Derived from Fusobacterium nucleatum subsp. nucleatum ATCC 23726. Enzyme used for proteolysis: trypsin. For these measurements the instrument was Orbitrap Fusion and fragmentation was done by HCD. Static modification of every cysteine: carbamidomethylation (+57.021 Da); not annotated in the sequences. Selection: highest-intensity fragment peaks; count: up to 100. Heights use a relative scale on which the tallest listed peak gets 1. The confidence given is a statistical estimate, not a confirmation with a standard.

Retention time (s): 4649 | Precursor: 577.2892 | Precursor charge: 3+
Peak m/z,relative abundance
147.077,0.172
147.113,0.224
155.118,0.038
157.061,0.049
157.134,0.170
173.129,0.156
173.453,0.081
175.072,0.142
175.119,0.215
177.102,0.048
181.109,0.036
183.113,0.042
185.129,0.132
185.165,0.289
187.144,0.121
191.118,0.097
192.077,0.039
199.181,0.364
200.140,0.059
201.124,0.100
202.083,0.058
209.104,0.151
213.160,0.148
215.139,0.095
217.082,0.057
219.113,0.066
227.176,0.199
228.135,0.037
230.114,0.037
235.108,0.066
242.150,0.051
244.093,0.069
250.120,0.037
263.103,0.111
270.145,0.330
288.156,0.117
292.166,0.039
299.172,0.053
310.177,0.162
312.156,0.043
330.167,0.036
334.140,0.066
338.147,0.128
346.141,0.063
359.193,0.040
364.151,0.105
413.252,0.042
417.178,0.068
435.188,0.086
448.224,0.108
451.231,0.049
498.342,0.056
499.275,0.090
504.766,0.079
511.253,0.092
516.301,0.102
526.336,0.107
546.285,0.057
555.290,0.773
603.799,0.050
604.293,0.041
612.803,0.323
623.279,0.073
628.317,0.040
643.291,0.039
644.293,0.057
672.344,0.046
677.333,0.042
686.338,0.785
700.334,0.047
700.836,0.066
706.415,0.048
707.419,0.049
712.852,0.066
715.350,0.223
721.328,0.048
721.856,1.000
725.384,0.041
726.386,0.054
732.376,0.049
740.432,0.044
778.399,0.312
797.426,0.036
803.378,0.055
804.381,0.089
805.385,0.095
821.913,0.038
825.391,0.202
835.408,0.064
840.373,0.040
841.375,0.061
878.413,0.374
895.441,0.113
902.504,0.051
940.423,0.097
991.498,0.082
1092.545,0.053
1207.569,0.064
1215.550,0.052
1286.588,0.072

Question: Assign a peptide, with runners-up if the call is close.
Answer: SSLAFDTIYSEGQRR - 0.99

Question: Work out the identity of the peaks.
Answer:
y12^2 721.856
y11^2 686.338
y9^2 555.290
y7-NH3 878.413
b3-H2O 270.145
y10^2 612.803
y13^2 778.399
y6-NH3 715.350
y1 175.119
a2 147.077
LA-CO internal 157.134
SL-CO internal 173.129
b2 175.072
LA internal 185.129
TI-CO internal 187.144
b3 288.156
y7 895.441
FD internal 263.103
y7^2 448.224
FDT internal 364.151
y4 516.301
SL internal 201.124
AF-CO internal 191.118
TI internal 215.139
y4-NH3 499.275
AFDT internal 435.188
y8-NH3 991.498
y8^2 504.766
AFD internal 334.140
FD-CO internal 235.108
y12-H2O^2 712.852
AF internal 219.113
y10-NH3 1207.569
FDT-H2O internal 346.141
DT internal 217.082
y9-H2O^2 546.285
y9-NH3 1092.545
y10-H2O^2 603.799
y6 732.376
b2-H2O 157.061
DTI-H2O internal 312.156
y11-H2O^2 677.333
SL-H2O internal 183.113
y10-NH3^2 604.293
b4 359.193
y5-NH3 628.317
y14^2 821.913
DTI internal 330.167

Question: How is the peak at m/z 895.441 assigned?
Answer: m/z 895.441: y7, the last 7 residues (YSEGQRR), charge 1+.

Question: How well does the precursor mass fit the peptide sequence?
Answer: A theoretical m/z of 577.2883 puts the error at +1.5 ppm.

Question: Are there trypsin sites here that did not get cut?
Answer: Cleavage was missed after R14, for a total of 1.

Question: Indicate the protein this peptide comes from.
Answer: UvrABC system protein A (uvrA, D5RCJ7), residues 54 to 68.